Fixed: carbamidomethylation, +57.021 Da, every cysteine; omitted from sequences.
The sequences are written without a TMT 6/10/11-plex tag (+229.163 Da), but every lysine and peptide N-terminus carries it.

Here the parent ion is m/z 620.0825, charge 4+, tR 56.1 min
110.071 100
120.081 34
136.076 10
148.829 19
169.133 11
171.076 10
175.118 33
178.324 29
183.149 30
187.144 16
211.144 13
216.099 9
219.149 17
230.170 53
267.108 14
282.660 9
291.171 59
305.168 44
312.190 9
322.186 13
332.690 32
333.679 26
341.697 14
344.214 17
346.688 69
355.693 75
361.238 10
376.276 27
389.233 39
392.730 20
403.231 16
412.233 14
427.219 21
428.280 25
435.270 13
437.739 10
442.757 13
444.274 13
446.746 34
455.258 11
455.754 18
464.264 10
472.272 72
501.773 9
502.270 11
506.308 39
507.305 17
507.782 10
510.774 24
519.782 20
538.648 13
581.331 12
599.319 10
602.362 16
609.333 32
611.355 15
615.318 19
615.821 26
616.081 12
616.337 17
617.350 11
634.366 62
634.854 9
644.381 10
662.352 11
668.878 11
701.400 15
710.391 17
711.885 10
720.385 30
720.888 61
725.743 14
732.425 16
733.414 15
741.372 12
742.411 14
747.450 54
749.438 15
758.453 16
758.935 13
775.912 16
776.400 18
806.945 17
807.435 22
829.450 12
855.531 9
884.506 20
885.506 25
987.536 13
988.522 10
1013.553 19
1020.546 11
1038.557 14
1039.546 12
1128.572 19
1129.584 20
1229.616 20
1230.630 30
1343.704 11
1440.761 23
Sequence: NQHTLSQPLTDEHLQALFR
Confidence: 99%
Molecular formula: C106[13C]4H174N31[15N]O33 | Intensity explained: 56% | Residues the ladder does not order: P8-L9
Assigned peaks: imm(H) 110.071; imm(F) 120.081; y1 175.118; int PL-CO 183.149; int PL 211.144; int SQ 216.099; tag ion 230.170; int EH 267.108; b3^2+ 305.168; int PLT 312.190; y2 322.186; b1 344.214; b4-H2O^2+ 346.688; b4^2+ 355.693; b5-H2O^2+ 403.231; b5^2+ 412.233; int PLTD 427.219; y3 435.270; y7^2+ 442.757; a2 444.274; b6-H2O^2+ 446.746; b6^2+ 455.754; b2 472.272; y4 506.308; b7-H2O^2+ 510.774; b7^2+ 519.782; a3 581.331; b3 609.333; y10^2+ 615.318; precursor-NH3^4+ 615.821; b9-NH3^2+ 616.337; y5 634.366; y12^2+ 720.385; y6 747.450; y13-NH3^2+ 775.912; y7 884.506; y8 1013.553; b7-H2O 1020.546; b7 1038.557; y9 1128.572; y9 13C 1129.584; y10 1229.616; y10 13C 1230.630

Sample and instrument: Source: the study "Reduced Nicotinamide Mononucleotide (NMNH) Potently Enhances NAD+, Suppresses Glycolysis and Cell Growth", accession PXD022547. The sample is from Homo sapiens. Sample conditions: material: cultured cells. Proteins were proteolysed with trypsin. The fragmentation method was HCD, and the measurements were made on Orbitrap Fusion Lumos.